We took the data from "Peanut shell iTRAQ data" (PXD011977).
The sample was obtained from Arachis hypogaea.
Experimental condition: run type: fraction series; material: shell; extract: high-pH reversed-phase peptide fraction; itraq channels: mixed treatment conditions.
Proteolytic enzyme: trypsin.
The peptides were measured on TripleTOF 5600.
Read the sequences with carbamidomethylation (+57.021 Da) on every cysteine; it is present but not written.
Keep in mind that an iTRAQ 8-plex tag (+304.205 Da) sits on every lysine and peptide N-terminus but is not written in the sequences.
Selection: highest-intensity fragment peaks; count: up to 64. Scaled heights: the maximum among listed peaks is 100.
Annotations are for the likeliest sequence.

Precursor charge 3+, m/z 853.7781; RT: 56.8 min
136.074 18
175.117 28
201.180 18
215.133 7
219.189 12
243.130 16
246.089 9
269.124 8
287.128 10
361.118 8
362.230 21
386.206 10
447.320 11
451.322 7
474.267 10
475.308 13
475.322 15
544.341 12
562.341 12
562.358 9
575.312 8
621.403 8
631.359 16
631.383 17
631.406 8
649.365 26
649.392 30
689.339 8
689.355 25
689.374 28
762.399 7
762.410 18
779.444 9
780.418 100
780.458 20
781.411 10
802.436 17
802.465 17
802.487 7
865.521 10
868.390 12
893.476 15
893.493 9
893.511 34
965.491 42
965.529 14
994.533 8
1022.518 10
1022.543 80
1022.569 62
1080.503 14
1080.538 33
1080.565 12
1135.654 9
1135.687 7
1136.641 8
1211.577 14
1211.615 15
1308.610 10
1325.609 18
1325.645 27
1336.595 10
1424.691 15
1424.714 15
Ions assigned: 175.117 (y1+ +R); 474.267 (y4+ +AVE); 575.312 (y5+ +T); 689.355 (y6+ +N); 802.436 (y7+ +I); 965.491 (y8+ +Y); 1080.538 (y9+ +D); 1211.577 (y10+ +M); 1325.609 (y11+ +N); 1424.691 (y12+ +V); 362.230 (b1+ +G); 475.322 (b2+ +L); 562.358 (b3+ +S); 649.392 (b4+ +S); 780.418 (b5+ +M); 893.511 (b6+ +I); 1022.543 (b7+ +E); 1135.654 (b8+ +I); 386.206 (y3-NH3+); 1308.610 (y11-NH3+); 544.341 (b3-H2O+); 631.383 (b4-H2O+); 762.410 (b5-H2O+); 447.320 (a2+); 246.089 (internal-NM); 361.118 (internal-NMD); 136.074 (imm. Y)
Top hit: GLSSMIEIVNMDYINTAVER (prob. 99%)
PTMs: only the fixed ones; Cleavages seen: 17 of 19; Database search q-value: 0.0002; Observed mass: 2558.312 Da; Stretches of unproven order: A17-E19